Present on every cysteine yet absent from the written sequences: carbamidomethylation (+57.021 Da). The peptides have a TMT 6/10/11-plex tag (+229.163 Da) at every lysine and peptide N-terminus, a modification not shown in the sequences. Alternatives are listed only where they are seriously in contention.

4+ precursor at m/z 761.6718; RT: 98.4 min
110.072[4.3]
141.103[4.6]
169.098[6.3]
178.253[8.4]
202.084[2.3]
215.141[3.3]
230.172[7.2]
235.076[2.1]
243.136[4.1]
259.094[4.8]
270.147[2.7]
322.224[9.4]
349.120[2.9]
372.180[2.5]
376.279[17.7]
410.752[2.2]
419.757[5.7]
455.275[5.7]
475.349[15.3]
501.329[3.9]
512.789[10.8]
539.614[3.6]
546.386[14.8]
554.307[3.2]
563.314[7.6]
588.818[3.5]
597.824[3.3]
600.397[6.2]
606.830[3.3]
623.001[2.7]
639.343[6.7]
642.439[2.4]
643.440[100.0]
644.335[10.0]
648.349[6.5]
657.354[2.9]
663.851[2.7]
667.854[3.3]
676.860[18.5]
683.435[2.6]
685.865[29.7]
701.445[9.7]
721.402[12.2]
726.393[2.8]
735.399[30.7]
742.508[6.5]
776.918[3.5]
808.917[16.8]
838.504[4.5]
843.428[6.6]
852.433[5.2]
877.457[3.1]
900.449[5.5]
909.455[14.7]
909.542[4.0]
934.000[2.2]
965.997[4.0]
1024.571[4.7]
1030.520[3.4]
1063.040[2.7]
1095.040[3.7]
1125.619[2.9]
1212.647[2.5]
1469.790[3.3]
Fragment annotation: {"y1 +K": 376.28, "y2 +V": 475.35, "y3 +A": 546.39, "y4 +P": 643.44, "y4++": 322.22, "y5 +V": 742.51, "b3 +AVT": 501.33, "b4 +V": 600.40, "b5 +T": 701.45, "b6 +H": 838.50, "b6++": 419.76, "b7 +A": 909.54, "b7++": 455.28, "b8 +D": 1024.57, "b8++": 512.79, "b9 +T": 1125.62, "b9++": 563.31, "b10 +S": 1212.65, "b10++": 606.83, "b11++ +T": 657.35, "b12++ +G": 685.87, "b13 +V": 1469.79, "b13++": 735.40, "b14++ +M[+15.9949]": 808.92, "b15++ +S": 852.43, "b16++ +N": 909.46, "b17++ +L": 966.00, "b18++ +E": 1030.52, "b19++ +E": 1095.04, "b5-H2O": 683.44, "b6-H2O++": 410.75, "b9-H2O++": 554.31, "b10-H2O++": 597.82, "b11-H2O++": 648.35, "b12-H2O++": 676.86, "b13-H2O++": 726.39, "b15-H2O++": 843.43, "b16-H2O++": 900.45, "int. PA-CO": 141.10, "int. PA": 169.10, "int. SN": 202.08, "int. LE-CO": 215.14, "int. M[+15.9949]S": 235.08, "int. LE": 243.14, "int. EE": 259.09, "int. M[+15.9949]SN": 349.12, "int. LEE": 372.18, "Imm-H": 110.07, "tag ion": 230.17}
Likeliest peptide: AVTVTHADTSTGVM[+15.9949]SNLEELVPAVK [0.99]
Modified residues: oxidation on M14; Chemical formula: C126[13C]8H225N31[15N]2O44S; Theoretical neutral mass: 3042.6313 Da; Explained intensity: 86%; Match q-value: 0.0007

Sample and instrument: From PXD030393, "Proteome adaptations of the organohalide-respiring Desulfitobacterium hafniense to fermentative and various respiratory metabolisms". The sample is from Desulfitobacterium hafniense DCB-2. Sample conditions: strain: DCB-2; material: cells; extract: OFF-Gel peptide fraction; fraction: 03. Proteolytic enzyme: trypsin. The measurements used Orbitrap Fusion Lumos as the mass spectrometer and HCD for fragmentation.